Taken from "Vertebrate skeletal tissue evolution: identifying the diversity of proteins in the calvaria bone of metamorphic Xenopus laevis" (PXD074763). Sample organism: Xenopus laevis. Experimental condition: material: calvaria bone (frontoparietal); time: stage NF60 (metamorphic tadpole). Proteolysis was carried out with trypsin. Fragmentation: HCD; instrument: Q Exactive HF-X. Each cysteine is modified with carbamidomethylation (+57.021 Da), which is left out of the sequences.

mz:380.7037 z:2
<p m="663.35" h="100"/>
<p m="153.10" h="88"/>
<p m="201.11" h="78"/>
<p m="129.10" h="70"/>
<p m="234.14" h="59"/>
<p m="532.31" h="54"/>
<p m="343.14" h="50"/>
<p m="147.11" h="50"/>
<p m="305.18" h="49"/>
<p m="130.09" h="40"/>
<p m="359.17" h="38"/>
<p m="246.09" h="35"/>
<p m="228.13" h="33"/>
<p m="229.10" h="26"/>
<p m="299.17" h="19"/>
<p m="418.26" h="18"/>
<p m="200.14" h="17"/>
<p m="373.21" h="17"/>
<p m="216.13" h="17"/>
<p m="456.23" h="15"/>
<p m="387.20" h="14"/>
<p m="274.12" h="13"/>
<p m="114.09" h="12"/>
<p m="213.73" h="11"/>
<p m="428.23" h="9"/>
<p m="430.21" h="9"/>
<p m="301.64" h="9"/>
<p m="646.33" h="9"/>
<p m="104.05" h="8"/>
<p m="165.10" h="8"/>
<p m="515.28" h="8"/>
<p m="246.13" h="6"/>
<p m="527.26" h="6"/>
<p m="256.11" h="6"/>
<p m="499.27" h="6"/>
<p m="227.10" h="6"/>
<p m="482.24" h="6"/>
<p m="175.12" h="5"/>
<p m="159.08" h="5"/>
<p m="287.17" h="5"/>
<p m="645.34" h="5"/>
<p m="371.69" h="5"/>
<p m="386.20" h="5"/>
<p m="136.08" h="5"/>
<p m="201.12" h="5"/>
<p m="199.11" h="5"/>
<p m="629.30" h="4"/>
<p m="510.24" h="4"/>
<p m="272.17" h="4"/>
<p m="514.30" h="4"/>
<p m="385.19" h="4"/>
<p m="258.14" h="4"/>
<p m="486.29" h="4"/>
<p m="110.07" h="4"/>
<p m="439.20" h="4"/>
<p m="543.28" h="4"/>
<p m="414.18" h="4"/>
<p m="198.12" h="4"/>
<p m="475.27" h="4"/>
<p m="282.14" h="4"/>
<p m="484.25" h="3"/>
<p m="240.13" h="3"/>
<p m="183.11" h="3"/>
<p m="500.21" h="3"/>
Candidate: PMNLASK (99%)
Formula: C32H57N9O10S
Calculated monoisotopic mass: 759.3949 Da
Precursor mass error: -2.7 ppm
Intensity explained: 77%
Organism: Xenopus laevis
Residues the ladder does not order: none
Identified fragments: Imm-M = 104.05 | y1-H2O = 129.10 | y1-NH3 = 130.09 | y1 = 147.11 | int(AS) = 159.08 | int(NL-CO) = 200.14 | a2 = 201.11 | y4-NH3++ = 201.12 | y2-H2O = 216.13 | int(NL) = 228.13 | b2 = 229.10 | y2 = 234.14 | int(MN) = 246.09 | y5-NH3++ = 258.14 | y3-H2O = 287.17 | int(NLA) = 299.17 | y3 = 305.18 | b3 = 343.14 | int(MNL) = 359.17 | p-H2O++ = 371.69 | int(NLAS) = 386.20 | y4 = 418.26 | a4 = 428.23 | int(MNLA) = 430.21 | b4-NH3 = 439.20 | b4 = 456.23 | a5 = 499.27 | b5-NH3 = 510.24 | y5-H2O = 514.30 | y5-NH3 = 515.28 | b5 = 527.26 | y5 = 532.31 | y6-H2O = 645.34 | y6-NH3 = 646.33 | y6 = 663.35